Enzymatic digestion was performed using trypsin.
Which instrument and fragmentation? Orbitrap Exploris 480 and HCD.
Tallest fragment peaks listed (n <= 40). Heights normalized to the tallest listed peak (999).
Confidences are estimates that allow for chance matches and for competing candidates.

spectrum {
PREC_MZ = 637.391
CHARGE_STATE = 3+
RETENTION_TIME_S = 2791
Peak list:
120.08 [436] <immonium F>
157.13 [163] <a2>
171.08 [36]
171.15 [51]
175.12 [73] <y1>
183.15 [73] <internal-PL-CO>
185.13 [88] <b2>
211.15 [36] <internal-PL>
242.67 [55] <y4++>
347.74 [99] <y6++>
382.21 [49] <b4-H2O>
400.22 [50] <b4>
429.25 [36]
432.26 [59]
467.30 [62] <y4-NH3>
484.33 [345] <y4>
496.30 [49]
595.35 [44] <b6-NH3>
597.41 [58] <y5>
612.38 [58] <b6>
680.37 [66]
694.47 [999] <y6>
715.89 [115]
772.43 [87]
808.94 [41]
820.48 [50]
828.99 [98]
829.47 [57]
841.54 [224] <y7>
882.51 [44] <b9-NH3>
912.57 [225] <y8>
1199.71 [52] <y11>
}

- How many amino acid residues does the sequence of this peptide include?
  Residue count: 18.

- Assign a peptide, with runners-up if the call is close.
  ALNTLVVTSVAFPLPVLR - 99%

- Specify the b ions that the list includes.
  b2, b4 and b6.

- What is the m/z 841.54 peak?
  The peak at m/z 841.54 is the ion y7, which here means the last 7 residues (FPLPVLR), charge 1+.